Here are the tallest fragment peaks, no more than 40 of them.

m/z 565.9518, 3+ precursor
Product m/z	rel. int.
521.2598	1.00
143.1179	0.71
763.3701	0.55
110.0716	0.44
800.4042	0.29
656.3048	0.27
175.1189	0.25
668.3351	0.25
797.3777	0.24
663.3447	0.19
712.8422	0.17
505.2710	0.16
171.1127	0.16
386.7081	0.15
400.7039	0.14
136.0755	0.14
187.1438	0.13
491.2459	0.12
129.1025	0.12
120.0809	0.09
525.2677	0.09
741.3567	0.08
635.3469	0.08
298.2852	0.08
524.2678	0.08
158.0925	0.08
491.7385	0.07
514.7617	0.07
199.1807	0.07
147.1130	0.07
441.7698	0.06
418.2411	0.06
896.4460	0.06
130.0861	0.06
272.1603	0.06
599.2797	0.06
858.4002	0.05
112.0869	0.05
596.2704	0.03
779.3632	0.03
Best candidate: none found
Measured neutral mass: 1694.834 Da

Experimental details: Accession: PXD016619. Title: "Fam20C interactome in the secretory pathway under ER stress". Source organism: Homo sapiens. Sample conditions: strain: HepG2; material: cells; genotype: FLAG-tagged Fam20C overexpression; extract: anti-FLAG immunoprecipitation, in-gel digest. Digest: trypsin. Fragmentation was carried out by HCD, with Q Exactive as the instrument.